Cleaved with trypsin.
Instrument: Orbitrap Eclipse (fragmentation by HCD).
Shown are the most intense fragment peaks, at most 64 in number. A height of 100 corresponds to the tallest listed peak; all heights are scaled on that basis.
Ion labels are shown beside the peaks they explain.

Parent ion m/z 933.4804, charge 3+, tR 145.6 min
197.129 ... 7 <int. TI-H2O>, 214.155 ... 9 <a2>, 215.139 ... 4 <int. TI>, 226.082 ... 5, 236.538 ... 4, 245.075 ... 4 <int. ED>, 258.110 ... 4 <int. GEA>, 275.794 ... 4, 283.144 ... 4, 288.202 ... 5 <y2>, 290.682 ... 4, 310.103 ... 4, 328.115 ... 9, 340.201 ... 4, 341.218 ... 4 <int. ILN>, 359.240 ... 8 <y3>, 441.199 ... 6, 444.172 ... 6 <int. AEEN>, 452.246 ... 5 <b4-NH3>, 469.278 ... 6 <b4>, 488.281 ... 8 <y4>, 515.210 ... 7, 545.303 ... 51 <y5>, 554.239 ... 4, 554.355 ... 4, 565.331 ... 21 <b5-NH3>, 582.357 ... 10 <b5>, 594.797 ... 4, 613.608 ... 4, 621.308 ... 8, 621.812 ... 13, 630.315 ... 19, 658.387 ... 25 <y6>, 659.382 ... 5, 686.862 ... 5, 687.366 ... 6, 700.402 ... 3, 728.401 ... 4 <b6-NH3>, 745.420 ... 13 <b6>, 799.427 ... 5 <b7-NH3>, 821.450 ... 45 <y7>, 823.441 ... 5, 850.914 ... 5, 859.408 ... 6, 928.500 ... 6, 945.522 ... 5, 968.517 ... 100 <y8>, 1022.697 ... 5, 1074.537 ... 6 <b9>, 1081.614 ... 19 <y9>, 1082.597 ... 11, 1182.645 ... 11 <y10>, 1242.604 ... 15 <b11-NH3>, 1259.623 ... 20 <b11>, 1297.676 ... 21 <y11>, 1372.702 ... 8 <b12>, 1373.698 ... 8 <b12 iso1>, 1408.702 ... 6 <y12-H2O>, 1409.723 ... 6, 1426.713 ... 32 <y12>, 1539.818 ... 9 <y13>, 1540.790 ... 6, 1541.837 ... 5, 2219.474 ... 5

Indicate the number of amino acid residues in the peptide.
24 residues.

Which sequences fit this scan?
QILNLYAEENAIEDTIFYLGEALR - confident

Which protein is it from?
Tumor susceptibility protein (H671_3g9447, A0A061I931), residues 736 to 759 (not unique: other genes encoding it, 1).

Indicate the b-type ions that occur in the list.
b4, b5, b6, b9, b11 and b12.